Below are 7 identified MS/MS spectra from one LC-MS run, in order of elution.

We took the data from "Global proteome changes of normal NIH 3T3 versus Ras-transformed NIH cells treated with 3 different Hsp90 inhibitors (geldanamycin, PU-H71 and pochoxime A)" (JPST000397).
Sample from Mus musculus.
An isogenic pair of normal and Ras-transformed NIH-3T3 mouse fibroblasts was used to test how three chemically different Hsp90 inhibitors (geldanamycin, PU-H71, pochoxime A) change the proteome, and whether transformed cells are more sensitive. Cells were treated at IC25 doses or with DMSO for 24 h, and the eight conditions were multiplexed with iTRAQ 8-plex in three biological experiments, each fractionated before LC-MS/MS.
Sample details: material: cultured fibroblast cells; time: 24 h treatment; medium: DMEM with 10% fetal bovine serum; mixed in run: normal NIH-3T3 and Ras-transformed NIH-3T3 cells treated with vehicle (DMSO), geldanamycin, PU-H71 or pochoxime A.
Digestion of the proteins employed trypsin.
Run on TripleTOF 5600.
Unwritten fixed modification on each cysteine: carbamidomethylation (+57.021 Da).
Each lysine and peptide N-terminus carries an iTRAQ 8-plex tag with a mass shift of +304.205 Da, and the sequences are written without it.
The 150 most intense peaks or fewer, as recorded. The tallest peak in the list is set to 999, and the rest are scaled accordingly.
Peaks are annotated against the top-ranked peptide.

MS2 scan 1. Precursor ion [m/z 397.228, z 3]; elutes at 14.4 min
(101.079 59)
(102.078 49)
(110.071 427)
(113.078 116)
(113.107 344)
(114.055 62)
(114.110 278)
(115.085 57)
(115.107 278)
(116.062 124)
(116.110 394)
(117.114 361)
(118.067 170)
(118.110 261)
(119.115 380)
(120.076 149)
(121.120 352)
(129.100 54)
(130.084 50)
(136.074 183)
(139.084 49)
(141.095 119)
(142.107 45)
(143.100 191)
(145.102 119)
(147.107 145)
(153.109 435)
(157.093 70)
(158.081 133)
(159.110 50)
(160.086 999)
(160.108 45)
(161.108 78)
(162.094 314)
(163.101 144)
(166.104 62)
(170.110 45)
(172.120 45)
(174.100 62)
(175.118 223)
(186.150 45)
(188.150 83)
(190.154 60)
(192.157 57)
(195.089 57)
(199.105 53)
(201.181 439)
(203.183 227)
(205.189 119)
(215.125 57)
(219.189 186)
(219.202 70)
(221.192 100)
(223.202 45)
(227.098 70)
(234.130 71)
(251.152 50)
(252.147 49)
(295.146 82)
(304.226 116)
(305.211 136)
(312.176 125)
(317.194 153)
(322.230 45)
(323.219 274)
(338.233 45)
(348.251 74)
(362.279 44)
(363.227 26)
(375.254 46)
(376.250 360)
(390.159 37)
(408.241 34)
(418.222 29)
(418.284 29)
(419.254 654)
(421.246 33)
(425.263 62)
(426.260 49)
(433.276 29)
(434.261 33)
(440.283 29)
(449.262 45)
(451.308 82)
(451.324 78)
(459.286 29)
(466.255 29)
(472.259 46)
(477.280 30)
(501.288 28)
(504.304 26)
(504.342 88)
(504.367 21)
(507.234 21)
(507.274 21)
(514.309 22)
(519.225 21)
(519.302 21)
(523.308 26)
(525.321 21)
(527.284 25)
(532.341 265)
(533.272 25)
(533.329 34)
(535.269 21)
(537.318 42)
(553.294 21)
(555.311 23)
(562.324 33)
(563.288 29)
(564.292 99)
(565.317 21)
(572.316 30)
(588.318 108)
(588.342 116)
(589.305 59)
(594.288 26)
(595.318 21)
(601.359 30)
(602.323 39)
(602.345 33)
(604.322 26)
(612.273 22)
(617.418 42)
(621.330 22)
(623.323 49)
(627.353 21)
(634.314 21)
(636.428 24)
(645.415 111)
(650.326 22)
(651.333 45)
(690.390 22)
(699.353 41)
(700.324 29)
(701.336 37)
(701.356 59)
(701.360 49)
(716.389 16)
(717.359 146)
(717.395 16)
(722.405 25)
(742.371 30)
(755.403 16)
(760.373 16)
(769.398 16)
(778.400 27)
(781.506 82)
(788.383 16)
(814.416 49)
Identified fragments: 175.118: y1 | 312.176: y2 | 425.263: y3 | 588.318: y4 | 717.359: y5 | 814.416: y6 | 376.250: b1 | 602.345: b3 | 295.146: y2-NH3 | 408.241: y3-NH3 | 699.353: y5-H2O | 348.251: a1 | 110.071: H immonium | 136.074: Y immonium | 305.211: whole tag | 113.107: reporter ion | 114.110: reporter ion | 115.107: reporter ion | 116.110: reporter ion | 117.114: reporter ion | 118.110: reporter ion | 119.115: reporter ion | 121.120: reporter ion
Likeliest peptide: APEYLHR [high]
Mods: only the fixed ones
Matched intensity: 32%
Cleavages seen: 6 of 6
Source protein: Ras GTPase-activating protein-binding protein 2 (G3bp2, P97379)
Residues whose order the peaks leave open: none

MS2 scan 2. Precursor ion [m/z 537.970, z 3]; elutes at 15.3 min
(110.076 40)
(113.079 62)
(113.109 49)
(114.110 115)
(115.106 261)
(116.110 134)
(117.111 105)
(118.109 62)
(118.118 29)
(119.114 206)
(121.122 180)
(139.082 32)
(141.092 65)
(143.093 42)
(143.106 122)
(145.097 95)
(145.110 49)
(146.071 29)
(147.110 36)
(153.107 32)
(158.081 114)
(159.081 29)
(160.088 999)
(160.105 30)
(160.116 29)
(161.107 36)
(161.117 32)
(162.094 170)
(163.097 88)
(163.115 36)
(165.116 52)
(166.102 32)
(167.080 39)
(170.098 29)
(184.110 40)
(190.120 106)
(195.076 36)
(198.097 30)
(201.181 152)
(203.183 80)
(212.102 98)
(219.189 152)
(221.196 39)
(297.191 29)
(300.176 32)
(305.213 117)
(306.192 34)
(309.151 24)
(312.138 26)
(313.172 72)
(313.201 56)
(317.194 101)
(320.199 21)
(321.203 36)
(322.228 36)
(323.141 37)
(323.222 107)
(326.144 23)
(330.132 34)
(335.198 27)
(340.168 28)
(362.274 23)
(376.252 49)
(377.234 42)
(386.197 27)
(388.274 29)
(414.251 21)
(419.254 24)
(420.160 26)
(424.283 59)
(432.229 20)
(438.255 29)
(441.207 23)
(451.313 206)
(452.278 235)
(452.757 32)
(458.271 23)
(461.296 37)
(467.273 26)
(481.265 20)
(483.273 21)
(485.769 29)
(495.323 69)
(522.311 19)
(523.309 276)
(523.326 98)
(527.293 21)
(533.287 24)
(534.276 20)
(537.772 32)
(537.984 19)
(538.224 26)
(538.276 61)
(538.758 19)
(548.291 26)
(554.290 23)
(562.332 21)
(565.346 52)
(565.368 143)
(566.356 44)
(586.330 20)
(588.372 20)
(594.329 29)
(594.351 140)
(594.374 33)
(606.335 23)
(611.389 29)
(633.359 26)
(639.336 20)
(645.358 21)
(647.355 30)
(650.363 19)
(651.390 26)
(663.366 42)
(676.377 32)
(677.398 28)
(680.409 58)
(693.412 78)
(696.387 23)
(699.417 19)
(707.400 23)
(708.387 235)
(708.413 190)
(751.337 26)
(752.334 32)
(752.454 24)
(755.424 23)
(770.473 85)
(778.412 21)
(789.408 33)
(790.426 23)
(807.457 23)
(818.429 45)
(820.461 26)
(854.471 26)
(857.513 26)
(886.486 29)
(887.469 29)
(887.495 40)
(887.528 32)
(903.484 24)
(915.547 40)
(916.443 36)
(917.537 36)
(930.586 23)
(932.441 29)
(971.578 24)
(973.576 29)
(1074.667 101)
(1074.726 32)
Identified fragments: 451.313: y1 | 565.368: y2 | 693.412: y3 | 807.457: y4 | 452.757: y5 2+ | 452.278: b1 | 523.309: b2 | 594.351: b3 | 708.387: b4 | 676.377: y3-NH3 | 790.426: y4-NH3 | 887.495: y5-NH3 | 424.283: a1 | 495.323: a2 | 305.213: whole tag | 113.109: reporter ion | 114.110: reporter ion | 115.106: reporter ion | 116.110: reporter ion | 117.111: reporter ion | 118.109: reporter ion | 118.118: reporter ion | 119.114: reporter ion | 121.122: reporter ion
Likeliest peptide: FAANPNQNK [very high]
Mods: only the fixed ones
Matched intensity: 31%
Cleavages seen: 8 of 8
Source protein: ELAV-like protein 1 (Elavl1, P70372)
Residues whose order the peaks leave open: none

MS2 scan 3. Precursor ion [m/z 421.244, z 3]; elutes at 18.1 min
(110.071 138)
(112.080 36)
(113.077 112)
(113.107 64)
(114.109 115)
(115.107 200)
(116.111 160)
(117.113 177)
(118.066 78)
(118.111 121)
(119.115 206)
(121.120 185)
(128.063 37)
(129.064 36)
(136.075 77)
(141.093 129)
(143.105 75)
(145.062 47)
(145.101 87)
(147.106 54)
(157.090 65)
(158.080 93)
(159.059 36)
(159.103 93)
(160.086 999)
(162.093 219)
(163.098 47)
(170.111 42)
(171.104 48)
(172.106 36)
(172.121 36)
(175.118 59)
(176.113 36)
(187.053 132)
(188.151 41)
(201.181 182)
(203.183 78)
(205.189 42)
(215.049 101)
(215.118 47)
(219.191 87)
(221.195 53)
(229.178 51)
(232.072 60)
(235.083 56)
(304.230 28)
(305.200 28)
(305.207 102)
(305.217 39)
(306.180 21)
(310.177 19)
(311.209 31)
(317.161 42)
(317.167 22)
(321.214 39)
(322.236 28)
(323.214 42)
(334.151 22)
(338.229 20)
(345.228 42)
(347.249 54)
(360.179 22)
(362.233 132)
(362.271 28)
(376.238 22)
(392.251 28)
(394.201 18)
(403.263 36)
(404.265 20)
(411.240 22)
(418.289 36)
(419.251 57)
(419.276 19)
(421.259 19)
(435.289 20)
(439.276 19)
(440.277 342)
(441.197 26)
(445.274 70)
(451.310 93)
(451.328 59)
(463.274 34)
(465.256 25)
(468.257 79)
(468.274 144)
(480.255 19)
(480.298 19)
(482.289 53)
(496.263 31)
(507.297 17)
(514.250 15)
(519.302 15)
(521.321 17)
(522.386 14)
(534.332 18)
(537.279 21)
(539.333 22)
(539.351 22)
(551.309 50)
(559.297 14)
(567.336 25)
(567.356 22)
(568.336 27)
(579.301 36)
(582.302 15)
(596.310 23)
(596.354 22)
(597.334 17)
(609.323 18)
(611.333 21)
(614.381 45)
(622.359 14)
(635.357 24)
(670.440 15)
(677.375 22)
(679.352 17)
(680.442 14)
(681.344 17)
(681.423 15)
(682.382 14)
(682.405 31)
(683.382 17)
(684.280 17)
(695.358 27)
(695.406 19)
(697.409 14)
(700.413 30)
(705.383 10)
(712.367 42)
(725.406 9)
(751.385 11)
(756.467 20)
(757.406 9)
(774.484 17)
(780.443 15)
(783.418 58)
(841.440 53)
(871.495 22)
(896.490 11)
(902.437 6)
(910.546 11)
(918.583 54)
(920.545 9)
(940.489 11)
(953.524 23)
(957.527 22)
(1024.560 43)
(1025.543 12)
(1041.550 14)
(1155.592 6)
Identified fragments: 175.118: y1 | 345.228: y3 | 482.289: y4 | 695.406: y6 | 468.274: b1 | 567.336: b2 | 780.443: b4 | 215.118: y2-NH3 | 465.256: y4-NH3 | 579.301: y5-NH3 | 507.297: b6-NH3 2+ | 440.277: a1 | 539.351: a2 | 110.071: H immonium | 136.075: Y immonium | 113.107: reporter ion | 114.109: reporter ion | 115.107: reporter ion | 116.111: reporter ion | 117.113: reporter ion | 118.111: reporter ion | 119.115: reporter ion | 121.120: reporter ion
Likeliest peptide: YVVNHLGR [high]
Mods: only the fixed ones
Matched intensity: 28%
Cleavages seen: 5 of 7
Source protein: NADH dehydrogenase [ubiquinone] 1 alpha subcomplex subunit 9, mitochondrial (Ndufa9, Q9DC69)
Residues whose order the peaks leave open: V3-N4, L6-G7

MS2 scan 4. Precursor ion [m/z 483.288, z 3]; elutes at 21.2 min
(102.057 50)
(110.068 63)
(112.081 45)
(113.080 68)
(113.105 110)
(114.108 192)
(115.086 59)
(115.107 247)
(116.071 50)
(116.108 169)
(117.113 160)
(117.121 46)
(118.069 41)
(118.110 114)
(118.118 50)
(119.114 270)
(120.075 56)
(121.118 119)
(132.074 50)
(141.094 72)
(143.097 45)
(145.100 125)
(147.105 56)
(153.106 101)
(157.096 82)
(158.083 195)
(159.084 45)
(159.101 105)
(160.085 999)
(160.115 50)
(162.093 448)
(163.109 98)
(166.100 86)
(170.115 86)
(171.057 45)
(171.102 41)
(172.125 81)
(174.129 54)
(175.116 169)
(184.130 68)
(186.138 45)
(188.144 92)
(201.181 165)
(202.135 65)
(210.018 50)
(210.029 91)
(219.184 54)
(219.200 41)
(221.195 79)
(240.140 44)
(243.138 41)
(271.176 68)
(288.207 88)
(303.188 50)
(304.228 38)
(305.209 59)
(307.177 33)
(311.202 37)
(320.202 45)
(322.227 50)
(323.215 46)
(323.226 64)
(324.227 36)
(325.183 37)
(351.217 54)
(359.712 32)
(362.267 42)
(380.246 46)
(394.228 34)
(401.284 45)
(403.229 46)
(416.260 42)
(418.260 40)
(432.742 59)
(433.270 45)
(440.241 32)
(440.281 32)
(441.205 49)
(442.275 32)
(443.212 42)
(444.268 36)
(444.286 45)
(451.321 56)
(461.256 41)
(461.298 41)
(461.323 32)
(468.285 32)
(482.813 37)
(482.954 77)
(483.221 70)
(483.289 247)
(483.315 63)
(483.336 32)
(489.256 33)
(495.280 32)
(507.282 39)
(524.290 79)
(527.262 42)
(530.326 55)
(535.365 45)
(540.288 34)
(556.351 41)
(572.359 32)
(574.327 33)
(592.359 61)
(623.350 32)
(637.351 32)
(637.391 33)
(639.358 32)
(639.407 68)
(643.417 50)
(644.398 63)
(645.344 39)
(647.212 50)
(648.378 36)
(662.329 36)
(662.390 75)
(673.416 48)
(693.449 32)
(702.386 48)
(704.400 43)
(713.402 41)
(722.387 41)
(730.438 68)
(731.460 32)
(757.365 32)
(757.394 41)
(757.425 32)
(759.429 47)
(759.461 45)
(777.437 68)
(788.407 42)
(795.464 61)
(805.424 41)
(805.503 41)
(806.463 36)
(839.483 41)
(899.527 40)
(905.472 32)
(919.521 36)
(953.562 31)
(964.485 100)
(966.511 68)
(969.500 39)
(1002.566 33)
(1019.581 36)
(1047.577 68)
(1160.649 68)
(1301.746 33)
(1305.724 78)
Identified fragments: 175.116: y1 | 288.207: y2 | 401.284: y3 | 530.326: y4 | 643.417: y5 | 730.438: y6 | 359.712: b3 2+ | 403.229: b4 2+ | 1047.577: b6 | 524.290: b6 2+ | 1160.649: b7 | 271.176: y2-NH3 | 788.407: b4-NH3 | 394.228: b4-H2O 2+ | 1019.581: a6 | 483.289: precursor 3+ | 305.209: whole tag | 113.105: reporter ion | 114.108: reporter ion | 115.107: reporter ion | 116.108: reporter ion | 117.113: reporter ion | 117.121: reporter ion | 118.110: reporter ion | 118.118: reporter ion | 119.114: reporter ion | 121.118: reporter ion
Likeliest peptide: RQESLELIR [high]
Mods: only the fixed ones
Matched intensity: 26%
Cleavages seen: 6 of 8
Source protein: Complement C3 (C3, Q2UVX4)
Residues whose order the peaks leave open: R1-E3

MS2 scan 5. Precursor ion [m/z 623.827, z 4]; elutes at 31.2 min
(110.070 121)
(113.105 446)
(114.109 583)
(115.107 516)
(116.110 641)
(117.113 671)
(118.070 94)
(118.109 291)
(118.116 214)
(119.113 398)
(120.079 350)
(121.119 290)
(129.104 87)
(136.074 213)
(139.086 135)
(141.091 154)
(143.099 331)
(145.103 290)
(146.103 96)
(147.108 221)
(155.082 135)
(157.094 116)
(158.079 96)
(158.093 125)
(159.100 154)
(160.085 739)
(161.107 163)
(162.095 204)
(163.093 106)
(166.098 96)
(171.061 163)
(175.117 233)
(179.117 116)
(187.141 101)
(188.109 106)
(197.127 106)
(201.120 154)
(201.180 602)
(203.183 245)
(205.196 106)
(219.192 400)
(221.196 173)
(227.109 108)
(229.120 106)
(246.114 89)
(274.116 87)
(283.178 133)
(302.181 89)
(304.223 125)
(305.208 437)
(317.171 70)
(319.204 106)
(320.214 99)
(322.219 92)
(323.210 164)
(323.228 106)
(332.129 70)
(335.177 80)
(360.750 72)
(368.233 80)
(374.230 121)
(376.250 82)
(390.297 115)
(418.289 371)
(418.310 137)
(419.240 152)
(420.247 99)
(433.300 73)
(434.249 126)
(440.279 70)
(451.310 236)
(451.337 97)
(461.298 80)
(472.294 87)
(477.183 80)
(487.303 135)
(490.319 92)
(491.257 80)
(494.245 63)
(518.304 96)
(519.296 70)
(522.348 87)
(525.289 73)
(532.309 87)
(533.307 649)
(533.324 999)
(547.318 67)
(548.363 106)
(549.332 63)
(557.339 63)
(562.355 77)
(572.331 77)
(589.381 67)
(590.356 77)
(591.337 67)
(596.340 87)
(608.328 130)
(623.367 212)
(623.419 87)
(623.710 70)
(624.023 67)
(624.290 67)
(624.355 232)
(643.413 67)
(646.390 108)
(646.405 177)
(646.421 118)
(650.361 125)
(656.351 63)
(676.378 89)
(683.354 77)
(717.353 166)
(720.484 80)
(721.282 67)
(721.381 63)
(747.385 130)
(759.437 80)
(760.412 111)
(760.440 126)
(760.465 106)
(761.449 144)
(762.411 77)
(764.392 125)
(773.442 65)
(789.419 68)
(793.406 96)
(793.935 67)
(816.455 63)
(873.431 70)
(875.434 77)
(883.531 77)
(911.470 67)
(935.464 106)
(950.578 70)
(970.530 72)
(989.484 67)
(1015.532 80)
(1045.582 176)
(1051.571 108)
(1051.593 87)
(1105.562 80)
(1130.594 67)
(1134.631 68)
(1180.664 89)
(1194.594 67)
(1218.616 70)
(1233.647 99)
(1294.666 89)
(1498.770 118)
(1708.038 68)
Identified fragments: 175.117: y1 | 720.484: y3 | 360.750: y3 2+ | 1051.593: y6 | 1180.664: y7 | 1294.666: y8 | 721.381: y9 2+ | 1498.770: y10 | 793.406: y11 2+ | 418.289: b1 | 533.324: b2 | 646.405: b3 | 760.440: b4 | 158.093: y1-NH3 | 390.297: a1 | 305.208: whole tag | 113.105: reporter ion | 114.109: reporter ion | 115.107: reporter ion | 116.110: reporter ion | 117.113: reporter ion | 118.109: reporter ion | 118.116: reporter ion | 119.113: reporter ion | 121.119: reporter ion
Likeliest peptide: IDINM[+15.9949]SGFNETDDLKR [very high]
Mods: oxidation on M5
Matched intensity: 32%
Cleavages seen: 12 of 15
Source protein: Plastin-3 (Pls3, Q99K51)
Residues whose order the peaks leave open: T11-D13, L14-K15

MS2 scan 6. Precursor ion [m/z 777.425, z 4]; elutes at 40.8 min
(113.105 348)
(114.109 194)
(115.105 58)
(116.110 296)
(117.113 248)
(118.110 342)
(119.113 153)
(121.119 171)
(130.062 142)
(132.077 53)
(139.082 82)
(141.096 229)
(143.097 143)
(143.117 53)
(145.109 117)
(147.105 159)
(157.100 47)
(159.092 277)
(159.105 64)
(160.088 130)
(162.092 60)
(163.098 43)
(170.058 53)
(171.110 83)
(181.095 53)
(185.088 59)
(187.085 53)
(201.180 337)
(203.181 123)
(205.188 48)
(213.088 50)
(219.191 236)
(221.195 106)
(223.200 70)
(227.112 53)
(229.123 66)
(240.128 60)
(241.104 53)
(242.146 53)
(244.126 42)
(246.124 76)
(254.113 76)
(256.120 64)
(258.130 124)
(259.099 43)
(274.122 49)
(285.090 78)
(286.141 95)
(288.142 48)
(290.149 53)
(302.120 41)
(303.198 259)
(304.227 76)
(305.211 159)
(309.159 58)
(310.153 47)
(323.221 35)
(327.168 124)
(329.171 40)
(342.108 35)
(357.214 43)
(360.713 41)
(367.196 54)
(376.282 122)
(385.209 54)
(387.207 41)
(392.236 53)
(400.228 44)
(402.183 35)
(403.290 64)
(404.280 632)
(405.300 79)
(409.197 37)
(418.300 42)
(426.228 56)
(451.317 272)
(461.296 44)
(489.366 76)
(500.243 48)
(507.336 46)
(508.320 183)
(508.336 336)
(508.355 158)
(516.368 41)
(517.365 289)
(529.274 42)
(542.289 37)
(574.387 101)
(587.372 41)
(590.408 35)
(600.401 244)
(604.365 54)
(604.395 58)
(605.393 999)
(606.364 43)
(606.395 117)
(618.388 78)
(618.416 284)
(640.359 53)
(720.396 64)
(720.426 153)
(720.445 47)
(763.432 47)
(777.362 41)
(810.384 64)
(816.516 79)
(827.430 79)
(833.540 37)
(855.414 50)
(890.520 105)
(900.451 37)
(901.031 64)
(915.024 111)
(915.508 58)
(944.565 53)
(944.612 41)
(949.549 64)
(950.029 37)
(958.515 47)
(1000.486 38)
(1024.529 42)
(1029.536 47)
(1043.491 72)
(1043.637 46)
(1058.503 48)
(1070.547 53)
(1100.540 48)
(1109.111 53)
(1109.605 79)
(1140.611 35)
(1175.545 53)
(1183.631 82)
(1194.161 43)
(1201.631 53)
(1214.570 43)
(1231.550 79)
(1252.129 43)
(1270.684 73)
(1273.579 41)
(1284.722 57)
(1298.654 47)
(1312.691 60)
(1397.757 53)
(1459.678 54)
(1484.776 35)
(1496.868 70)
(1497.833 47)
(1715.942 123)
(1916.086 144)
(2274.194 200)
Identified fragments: 451.317: y1 | 508.336: y2 | 605.393: y3 | 303.198: y3 2+ | 720.426: y4 | 360.713: y4 2+ | 890.520: y6 | 404.280: b1 | 517.365: b2 | 618.416: b3 | 816.516: b5 | 944.565: b6 | 1043.637: b7 | 1715.942: b13 | 915.024: b14 2+ | 1916.086: b15 | 958.515: b15 2+ | 2274.194: b18 | 1194.161: b19 2+ | 600.401: b3-H2O | 950.029: b15-NH3 2+ | 376.282: a1 | 489.366: a2 | 590.408: a3 | 213.088: internal DP | 286.141: internal DGL | 327.168: internal PTQ | 385.209: internal PSSI | 159.092: W immonium | 305.211: whole tag | 113.105: reporter ion | 114.109: reporter ion | 115.105: reporter ion | 116.110: reporter ion | 117.113: reporter ion | 118.110: reporter ion | 119.113: reporter ion | 121.119: reporter ion | 606.395: y3 isotope
Likeliest peptide: VLTPTQVMNRPSSISWDGLDPGK [very high]
Mods: only the fixed ones
Matched intensity: 50%
Cleavages seen: 15 of 22
Source protein: Phosphatidylethanolamine-binding protein 1 (Pebp1, P70296)
Residues whose order the peaks leave open: P4-T5, M8-S13, W16-D17

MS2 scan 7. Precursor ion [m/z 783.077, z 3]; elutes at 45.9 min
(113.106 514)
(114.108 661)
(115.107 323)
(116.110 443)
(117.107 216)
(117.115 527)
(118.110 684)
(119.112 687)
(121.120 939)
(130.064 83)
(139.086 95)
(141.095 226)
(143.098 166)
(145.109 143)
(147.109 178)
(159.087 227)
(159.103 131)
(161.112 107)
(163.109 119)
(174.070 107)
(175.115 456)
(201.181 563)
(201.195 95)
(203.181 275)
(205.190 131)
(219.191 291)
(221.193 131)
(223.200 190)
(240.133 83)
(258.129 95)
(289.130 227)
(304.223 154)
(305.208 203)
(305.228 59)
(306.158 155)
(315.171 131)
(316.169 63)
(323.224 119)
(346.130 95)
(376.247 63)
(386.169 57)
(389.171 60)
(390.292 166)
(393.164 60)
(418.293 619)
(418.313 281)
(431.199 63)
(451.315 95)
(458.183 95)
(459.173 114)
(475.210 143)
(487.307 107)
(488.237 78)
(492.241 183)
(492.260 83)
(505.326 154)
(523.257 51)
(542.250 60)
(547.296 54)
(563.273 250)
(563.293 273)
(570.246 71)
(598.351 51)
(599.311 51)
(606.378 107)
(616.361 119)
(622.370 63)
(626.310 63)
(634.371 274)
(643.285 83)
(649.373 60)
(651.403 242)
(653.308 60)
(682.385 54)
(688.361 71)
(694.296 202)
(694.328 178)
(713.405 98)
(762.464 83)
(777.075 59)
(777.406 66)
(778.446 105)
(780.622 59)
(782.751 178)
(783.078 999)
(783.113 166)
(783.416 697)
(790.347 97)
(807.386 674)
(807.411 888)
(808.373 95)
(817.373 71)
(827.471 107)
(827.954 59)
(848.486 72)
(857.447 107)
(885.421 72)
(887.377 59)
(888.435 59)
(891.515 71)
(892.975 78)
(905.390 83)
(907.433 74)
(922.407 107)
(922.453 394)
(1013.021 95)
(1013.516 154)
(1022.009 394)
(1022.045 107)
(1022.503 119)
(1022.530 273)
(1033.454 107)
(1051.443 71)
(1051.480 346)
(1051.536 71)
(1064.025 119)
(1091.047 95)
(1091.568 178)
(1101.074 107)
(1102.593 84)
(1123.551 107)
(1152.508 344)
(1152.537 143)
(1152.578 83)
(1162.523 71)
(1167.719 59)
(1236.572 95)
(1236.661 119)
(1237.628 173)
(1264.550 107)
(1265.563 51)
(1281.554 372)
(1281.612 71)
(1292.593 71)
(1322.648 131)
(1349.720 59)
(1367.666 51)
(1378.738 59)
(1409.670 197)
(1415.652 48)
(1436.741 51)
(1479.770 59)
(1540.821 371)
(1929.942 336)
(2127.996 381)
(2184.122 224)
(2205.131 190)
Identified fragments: 175.115: y1 | 306.158: y2 | 492.241: y3 | 563.273: y4 | 694.328: y5 | 807.411: y6 | 1051.480: y8 | 1152.508: y9 | 1281.554: y10 | 857.447: y11 2+ | 1929.942: y13 | 418.293: b1 | 505.326: b2 | 634.371: b3 | 598.351: b5 2+ | 713.405: b7 2+ | 1540.821: b8 | 827.471: b9 2+ | 892.975: b10 2+ | 289.130: y2-NH3 | 475.210: y3-NH3 | 905.390: y7-NH3 | 1033.454: y8-H2O | 1264.550: y10-NH3 | 616.361: b3-H2O | 1013.021: b12-NH3 2+ | 606.378: a3 | 777.075: precursor-H2O 3+ | 783.078: precursor 3+ | 316.169: internal LMA | 113.106: reporter ion | 114.108: reporter ion | 115.107: reporter ion | 116.110: reporter ion | 117.107: reporter ion | 117.115: reporter ion | 118.110: reporter ion | 119.112: reporter ion | 121.120: reporter ion | 777.406: precursor-H2O 3+ isotope | 783.416: precursor 3+ isotope | 1013.516: b12-NH3 2+ isotope | 1265.563: y10-NH3 isotope
Likeliest peptide: LSEKETEDLMAWMR [very high]
Mods: only the fixed ones
Matched intensity: 50%
Cleavages seen: 13 of 13
Source protein: Heat shock protein 75 kDa, mitochondrial (Trap1, Q9CQN1)
Residues whose order the peaks leave open: none